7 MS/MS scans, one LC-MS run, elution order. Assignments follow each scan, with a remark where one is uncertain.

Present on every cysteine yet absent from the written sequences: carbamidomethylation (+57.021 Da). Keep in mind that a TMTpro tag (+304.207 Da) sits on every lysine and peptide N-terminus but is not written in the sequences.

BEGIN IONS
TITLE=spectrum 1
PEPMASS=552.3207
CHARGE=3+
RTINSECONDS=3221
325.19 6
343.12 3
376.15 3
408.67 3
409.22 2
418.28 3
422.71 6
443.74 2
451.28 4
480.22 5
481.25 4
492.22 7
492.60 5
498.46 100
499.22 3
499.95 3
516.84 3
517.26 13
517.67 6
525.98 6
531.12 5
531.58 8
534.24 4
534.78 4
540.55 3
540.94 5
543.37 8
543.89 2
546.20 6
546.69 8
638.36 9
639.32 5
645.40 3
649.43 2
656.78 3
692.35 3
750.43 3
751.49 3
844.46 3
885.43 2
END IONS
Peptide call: none found

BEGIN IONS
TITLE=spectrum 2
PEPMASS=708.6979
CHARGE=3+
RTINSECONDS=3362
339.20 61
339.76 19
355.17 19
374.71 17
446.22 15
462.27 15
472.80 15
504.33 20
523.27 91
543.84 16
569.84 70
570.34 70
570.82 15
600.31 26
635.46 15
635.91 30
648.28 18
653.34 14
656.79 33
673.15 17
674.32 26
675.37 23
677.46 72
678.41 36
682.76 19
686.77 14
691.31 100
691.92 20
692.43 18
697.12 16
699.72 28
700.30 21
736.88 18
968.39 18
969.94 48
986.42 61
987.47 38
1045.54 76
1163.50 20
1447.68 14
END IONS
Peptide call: none found

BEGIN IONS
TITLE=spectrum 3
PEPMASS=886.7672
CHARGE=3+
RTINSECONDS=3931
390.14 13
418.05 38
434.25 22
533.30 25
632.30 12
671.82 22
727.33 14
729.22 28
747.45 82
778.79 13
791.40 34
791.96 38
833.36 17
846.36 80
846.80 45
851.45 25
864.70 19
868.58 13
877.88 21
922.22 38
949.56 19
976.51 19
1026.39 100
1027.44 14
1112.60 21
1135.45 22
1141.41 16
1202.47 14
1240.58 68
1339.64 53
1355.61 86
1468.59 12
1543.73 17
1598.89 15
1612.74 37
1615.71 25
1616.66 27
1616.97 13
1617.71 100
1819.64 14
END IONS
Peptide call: no reliable match

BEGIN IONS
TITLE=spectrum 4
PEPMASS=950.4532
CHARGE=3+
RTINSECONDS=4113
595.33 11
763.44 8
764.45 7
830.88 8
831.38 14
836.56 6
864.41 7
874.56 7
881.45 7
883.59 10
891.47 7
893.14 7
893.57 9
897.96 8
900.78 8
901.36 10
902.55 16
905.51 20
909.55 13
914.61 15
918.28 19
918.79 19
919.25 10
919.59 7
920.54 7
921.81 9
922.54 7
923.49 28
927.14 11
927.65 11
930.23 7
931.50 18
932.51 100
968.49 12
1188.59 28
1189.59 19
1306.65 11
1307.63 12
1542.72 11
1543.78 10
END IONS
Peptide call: no peptide assigned

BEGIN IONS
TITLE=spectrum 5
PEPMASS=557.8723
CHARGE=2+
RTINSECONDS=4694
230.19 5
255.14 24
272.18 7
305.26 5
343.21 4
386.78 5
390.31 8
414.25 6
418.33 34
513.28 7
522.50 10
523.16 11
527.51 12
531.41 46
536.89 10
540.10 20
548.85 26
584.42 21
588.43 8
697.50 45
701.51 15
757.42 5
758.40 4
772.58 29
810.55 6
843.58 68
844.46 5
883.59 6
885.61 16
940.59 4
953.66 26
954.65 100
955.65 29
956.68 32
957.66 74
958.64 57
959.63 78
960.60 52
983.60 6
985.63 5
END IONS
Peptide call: LLGLAAPR
Match probability: 90%
Not ruled out: nothing close
Elemental formula: C45[13C]7H92N12[15N]2O12 | Error: +9.5 ppm
Peaks accounted for:
m/z 255.14: y2-NH3
m/z 272.18: y2
m/z 343.21: y3
m/z 390.31: a1
m/z 414.25: y4
m/z 418.33: b1
m/z 513.28: b2-H2O
m/z 527.51: y5
m/z 531.41: b2
m/z 548.85: precursor-H2O++
m/z 584.42: y6
m/z 588.43: b3
m/z 697.50: y7
m/z 701.51: b4
m/z 772.58: b5
m/z 843.58: b6
m/z 844.46: b6 isotope
m/z 940.59: b7

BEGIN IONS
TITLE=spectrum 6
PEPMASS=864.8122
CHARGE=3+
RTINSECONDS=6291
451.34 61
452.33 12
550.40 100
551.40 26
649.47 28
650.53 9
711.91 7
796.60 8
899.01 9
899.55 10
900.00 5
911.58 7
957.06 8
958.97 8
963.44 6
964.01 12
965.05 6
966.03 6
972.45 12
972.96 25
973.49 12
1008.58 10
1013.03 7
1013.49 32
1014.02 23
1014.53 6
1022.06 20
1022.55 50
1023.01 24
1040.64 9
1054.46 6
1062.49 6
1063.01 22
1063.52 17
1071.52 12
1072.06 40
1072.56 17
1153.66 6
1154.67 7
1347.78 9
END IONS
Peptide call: unassigned

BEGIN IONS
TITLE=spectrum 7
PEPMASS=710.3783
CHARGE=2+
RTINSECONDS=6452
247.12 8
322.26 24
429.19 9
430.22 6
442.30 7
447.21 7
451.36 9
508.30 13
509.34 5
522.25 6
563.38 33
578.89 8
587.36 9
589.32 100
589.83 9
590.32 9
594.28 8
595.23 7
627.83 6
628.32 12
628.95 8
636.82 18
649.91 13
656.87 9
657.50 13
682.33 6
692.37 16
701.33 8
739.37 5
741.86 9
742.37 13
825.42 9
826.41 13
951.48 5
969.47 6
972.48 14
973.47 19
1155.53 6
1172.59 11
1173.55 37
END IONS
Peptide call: no confident match

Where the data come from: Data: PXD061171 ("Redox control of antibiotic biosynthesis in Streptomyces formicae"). Sampled organism(s): Streptomyces formicae. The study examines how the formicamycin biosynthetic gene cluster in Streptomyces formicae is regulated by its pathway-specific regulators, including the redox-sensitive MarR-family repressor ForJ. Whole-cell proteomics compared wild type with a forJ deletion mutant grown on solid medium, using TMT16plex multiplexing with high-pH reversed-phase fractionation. Experimental condition: material: whole-cell biomass; medium: SFM agar; time: 5 days growth. The sample was digested using trypsin. Fragmentation: CID; instrument: Orbitrap Eclipse. The fragment scans are low resolution (about ±0.5 m/z).